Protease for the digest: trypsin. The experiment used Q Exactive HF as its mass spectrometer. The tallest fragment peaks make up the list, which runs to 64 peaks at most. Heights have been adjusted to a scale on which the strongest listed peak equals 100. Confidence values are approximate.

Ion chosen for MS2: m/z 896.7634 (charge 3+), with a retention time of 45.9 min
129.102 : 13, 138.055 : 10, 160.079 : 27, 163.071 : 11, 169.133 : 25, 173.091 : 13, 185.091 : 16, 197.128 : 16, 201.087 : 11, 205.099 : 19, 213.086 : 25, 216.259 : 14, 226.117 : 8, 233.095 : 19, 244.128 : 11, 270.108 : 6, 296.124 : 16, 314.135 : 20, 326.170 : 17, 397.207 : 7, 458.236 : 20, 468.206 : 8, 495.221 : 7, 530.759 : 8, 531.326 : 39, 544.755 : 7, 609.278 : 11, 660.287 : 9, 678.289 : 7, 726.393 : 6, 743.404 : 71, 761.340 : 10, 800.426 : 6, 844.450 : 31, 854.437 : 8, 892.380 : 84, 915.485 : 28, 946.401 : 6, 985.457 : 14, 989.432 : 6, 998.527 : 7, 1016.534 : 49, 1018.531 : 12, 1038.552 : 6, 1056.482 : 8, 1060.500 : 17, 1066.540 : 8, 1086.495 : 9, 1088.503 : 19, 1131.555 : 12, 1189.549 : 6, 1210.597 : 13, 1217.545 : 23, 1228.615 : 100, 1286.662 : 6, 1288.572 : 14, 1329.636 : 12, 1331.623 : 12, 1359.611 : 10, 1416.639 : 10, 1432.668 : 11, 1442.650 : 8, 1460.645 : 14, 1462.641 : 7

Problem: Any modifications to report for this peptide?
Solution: No, none.

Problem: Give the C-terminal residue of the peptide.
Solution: Glycine (G).

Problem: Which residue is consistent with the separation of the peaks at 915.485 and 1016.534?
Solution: Peak-to-peak difference 101.049; matches threonine (T), residue mass 101.048.

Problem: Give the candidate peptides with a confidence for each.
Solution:
- MTSDSRVDPVEAATPDTATPDRLVSG	0.99

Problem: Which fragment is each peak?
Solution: 163.071: y2, 169.133: PV-CO internal, 173.091: AT internal, 185.091: DP-CO internal, 197.128: PV internal, 201.087: EA internal, 205.099: a2, 213.086: DP internal, 233.095: b2, 244.128: y3-H2O, 296.124: TPD-H2O internal, 314.135: TPD internal, 326.170: PVE internal, 397.207: PVEA internal, 458.236: DSRV internal, 495.221: b9(2+), 531.326: y5, 544.755: b10(2+), 609.278: b11(2+), 678.289: b6, 743.404: y7, 844.450: y8, 892.380: b8, 915.485: y9, 989.432: b9, 998.527: y10-H2O, 1016.534: y10, 1060.500: a10, 1088.503: b10, 1131.555: y11, 1189.549: a11, 1210.597: y12-H2O, 1217.545: b11, 1228.615: y12, 1288.572: b12, 1331.623: a13, 1359.611: b13, 1442.650: b14-H2O

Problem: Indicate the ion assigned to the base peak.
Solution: m/z 1228.615 is labelled y12, which refers to the last 12 residues (PDTATPDRLVSG), charge 1+.